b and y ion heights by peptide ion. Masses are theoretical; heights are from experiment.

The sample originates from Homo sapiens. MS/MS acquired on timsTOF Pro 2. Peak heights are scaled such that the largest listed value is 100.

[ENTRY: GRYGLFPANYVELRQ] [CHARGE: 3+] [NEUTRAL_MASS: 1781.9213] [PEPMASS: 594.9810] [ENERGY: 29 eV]
ProductMz,INTENSITY,Annotation
303.178,26.6,y2
377.193,48.2,b3
396.214,36.7,b7²⁺
416.262,33.1,y3
488.754,8.6,b9²⁺
545.288,52.5,y9²⁺
545.304,100.0,y4
547.299,40.3,b5
570.285,36.0,b10²⁺
644.373,84.9,y5
675.364,14.4,y11²⁺
694.367,36.7,b6
807.436,20.1,y6
818.933,25.2,b14²⁺
862.457,37.4,b8
863.457,7.9,y14²⁺
921.479,15.8,y7
976.500,38.1,b9
992.516,8.6,y8
1089.569,7.2,y9
1139.563,17.3,b10

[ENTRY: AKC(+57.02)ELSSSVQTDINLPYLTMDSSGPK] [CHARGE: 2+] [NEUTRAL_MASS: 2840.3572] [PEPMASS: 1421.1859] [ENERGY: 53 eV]
ProductMz,INTENSITY,Annotation
475.251,19.4,y5
602.297,26.2,b5
1419.678,25.2,b13
1422.693,100.0,y13
1646.805,23.3,b15

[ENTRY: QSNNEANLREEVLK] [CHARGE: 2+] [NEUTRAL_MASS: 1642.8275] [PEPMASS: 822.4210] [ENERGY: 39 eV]
ProductMz,INTENSITY,Annotation
260.197,29.9,y2
359.265,24.1,y3
488.308,78.2,y4
573.226,39.1,b5
758.306,23.0,b7
773.452,100.0,y6
1000.579,35.6,y8
1027.492,41.4,b9
1071.616,42.5,y9
1200.658,12.6,y10
1285.577,43.7,b11
1384.645,51.7,b12
1428.744,67.8,y12

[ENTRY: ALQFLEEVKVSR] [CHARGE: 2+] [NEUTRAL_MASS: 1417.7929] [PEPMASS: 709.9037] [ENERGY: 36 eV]
ProductMz,INTENSITY,Annotation
262.151,12.1,y2
313.187,100.0,b3
361.219,27.9,y3
460.255,34.4,b4
489.314,37.7,y4
573.340,29.8,b5
588.383,36.3,y5
702.382,5.6,b6
717.425,38.6,y6
831.425,12.1,b7
846.468,59.1,y7
959.552,35.4,y8
1106.620,33.0,y9
1234.679,22.3,y10
1244.688,26.0,b11

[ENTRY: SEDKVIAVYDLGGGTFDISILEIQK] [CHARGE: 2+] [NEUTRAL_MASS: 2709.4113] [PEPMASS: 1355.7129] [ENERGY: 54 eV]
ProductMz,INTENSITY,Annotation
388.255,21.2,y3
559.272,63.6,b5
630.382,37.9,y5
672.356,100.0,b6
842.462,63.6,b8
1233.636,18.2,b11
1306.725,18.2,y11
1363.747,18.2,y12
1477.790,65.1,y14

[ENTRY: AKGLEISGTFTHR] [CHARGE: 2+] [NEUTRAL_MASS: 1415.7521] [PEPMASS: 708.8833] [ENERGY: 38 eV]
ProductMz,INTENSITY,Annotation
257.161,61.1,b3
413.226,79.2,y3
499.287,72.2,b5
560.294,41.7,y4
612.372,15.3,b6
699.404,29.2,b7
718.363,37.5,y6
756.425,13.9,b8
805.395,100.0,y7
918.479,30.6,y8
1047.522,33.3,y9
1217.627,79.2,y11
1242.648,13.9,b12

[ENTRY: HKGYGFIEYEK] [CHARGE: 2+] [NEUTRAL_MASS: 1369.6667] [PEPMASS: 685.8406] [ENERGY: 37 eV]
ProductMz,INTENSITY,Annotation
266.161,18.2,b2
276.155,32.5,y2
439.219,100.0,y3
543.267,28.6,b5
568.261,41.6,y4
681.345,28.6,y5
690.336,13.0,b6
803.420,83.1,b7
828.414,36.4,y6
932.462,27.3,b8
1048.499,49.3,y8
1095.526,87.0,b9
1105.520,58.4,y9
1224.568,74.0,b10
1233.615,31.2,y10

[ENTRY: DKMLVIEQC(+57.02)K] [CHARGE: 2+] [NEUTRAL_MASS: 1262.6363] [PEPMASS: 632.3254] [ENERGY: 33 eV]
ProductMz,INTENSITY,Annotation
244.129,15.4,b2
307.143,55.9,y2
375.170,100.0,b3
435.202,82.4,y3
488.254,66.9,b4
564.245,55.1,y4
587.322,69.1,b5
677.329,55.1,y5
700.406,8.1,b6
776.397,73.5,y6
829.449,25.7,b7
889.481,83.1,y7
1020.522,65.4,y8
1117.538,29.4,b9

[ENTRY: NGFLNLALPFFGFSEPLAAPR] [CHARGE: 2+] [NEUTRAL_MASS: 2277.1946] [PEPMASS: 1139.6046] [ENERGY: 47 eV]
ProductMz,INTENSITY,Annotation
272.172,22.2,y2
319.140,46.3,b3
343.209,23.7,y3
414.246,16.7,y4
432.224,35.4,b4
546.267,26.9,b5
624.383,27.6,y6
659.351,45.1,b6
730.388,14.8,b7
753.425,5.1,y7
840.457,19.1,y8
843.472,24.1,b8
940.525,14.8,b9
987.526,26.5,y9
1044.547,17.1,y10
1087.594,3.9,b10
1191.616,13.6,y11
1234.662,23.4,b11
1291.683,3.9,b12
1338.684,15.2,y12
1435.737,100.0,y13
1438.752,17.1,b13
1548.821,19.5,y14
1619.858,18.7,y15

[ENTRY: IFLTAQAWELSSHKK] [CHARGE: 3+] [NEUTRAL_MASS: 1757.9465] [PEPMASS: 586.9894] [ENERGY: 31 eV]
ProductMz,INTENSITY,Annotation
261.160,35.1,b2
374.244,9.0,b3
412.267,45.0,y3
499.299,44.1,y4
586.331,29.7,y5
607.320,100.0,y10²⁺
642.838,10.8,y11²⁺
674.387,45.0,b6
693.362,72.9,y12²⁺
699.415,22.5,y6
749.904,9.0,y13²⁺
823.438,49.6,y14²⁺
828.457,9.9,y7
1014.537,79.3,y8
1060.546,36.0,b9
1085.574,79.3,y9
1213.632,46.9,y10
1284.670,20.7,y11
1385.717,10.8,y12